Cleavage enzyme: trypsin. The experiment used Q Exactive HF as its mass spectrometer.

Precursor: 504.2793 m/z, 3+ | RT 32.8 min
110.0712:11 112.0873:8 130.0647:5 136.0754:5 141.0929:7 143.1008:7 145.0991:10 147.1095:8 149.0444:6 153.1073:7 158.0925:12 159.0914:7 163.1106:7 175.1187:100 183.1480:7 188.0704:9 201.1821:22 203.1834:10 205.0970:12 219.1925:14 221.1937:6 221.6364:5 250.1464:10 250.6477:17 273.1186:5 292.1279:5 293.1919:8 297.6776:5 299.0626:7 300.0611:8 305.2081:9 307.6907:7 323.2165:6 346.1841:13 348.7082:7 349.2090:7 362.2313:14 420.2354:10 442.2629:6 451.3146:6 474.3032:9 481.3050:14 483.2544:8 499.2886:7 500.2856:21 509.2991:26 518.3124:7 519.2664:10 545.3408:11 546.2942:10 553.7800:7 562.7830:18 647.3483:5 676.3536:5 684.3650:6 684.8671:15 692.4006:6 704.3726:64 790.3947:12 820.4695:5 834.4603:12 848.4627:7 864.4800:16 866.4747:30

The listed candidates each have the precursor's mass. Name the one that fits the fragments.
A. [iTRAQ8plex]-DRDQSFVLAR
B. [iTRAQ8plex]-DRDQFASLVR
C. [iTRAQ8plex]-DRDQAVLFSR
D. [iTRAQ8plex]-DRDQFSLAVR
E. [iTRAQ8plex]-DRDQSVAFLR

B.

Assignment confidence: near certain
Fragment annotation: 112.0873 (immonium R-NH3) | 158.0925 (y1-NH3) | 175.1187 (y1) | 346.1841 (b3(2+)) | 420.2354 (b1) | 474.3032 (y4) | 519.2664 (b6(2+)) | 545.3408 (y5) | 546.2942 (y9(2+)) | 553.7800 (b7-H2O(2+)) | 562.7830 (b7(2+)) | 692.4006 (y6) | 820.4695 (y7)